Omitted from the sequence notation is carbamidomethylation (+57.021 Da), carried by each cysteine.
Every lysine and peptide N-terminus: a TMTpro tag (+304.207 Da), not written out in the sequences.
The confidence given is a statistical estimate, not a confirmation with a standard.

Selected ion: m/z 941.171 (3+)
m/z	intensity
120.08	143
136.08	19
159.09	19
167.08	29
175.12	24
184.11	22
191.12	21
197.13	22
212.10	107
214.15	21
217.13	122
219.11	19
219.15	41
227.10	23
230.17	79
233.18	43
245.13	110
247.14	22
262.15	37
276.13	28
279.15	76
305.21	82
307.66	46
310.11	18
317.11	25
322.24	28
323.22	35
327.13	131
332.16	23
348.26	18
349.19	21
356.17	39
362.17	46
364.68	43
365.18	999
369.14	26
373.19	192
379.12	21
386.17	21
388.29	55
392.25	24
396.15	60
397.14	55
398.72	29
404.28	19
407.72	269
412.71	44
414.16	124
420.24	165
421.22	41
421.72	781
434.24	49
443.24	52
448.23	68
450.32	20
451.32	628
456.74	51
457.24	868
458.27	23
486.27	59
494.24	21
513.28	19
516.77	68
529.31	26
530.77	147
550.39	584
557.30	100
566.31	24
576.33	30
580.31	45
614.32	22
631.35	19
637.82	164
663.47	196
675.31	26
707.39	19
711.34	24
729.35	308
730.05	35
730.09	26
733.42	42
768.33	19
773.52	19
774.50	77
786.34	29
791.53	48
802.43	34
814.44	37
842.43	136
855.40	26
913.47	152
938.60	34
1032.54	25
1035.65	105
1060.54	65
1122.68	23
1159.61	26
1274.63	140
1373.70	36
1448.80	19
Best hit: DHGDLAFVDVPNDSPFQIVK
Match probability: 99%
Modified residues: only the fixed ones
Molecular formula: C116[13C]14H199N27[15N]4O38
Calculated monoisotopic mass: 2820.4943 Da
Matched intensity: 82%
Backbone bonds with an ion: 17 of 19
Protein match: Arginase-1 (Arg1, P07824)
Protein positions: 49-68
Taxon: Rattus norvegicus
Neutral mass: 2820.491 Da
Fragment matches: F immonium (120.08); PN-CO internal (184.11); AF-CO internal (191.12); VP internal (197.13); PN internal (212.10); PF-CO internal (217.13); AF internal (219.11); FV-CO internal (219.15); PF internal (245.13); FV internal (247.14); FQ internal (276.13); b2^2+ (279.15); whole tag (305.21); b3^2+ (307.66); HGD internal (310.11); NDS internal (317.11); PND internal (327.13); SPF internal (332.16); b4-H2O^2+ (356.17); FVD internal (362.17); b4^2+ (365.18); PFQ internal (373.19); a1 (392.25); b5-H2O^2+ (412.71); PNDS internal (414.16); b1 (420.24); b5^2+ (421.72); b6-H2O^2+ (448.23); y1 (451.32); b6^2+ (457.24); PFQI internal (486.27); a2 (529.31); b7^2+ (530.77); y2 (550.39); b2 (557.30); b8^2+ (580.31); b3 (614.32); b9^2+ (637.82); y3 (663.47); b4-H2O (711.34); b4 (729.35); y4-H2O (773.52); y4-NH3 (774.50); y4 (791.53); a5 (814.44); b5 (842.43); b6 (913.47); y5 (938.60); a7 (1032.54); y6 (1035.65); b7 (1060.54); y7 (1122.68); b8 (1159.61); b9 (1274.63); b10 (1373.70); y10 (1448.80)

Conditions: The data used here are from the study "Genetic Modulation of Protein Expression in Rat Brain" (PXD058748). Sample from Rattus norvegicus. Sample details: material: whole brain. For digestion, trypsin was used. Run on Orbitrap Fusion, fragmented with HCD.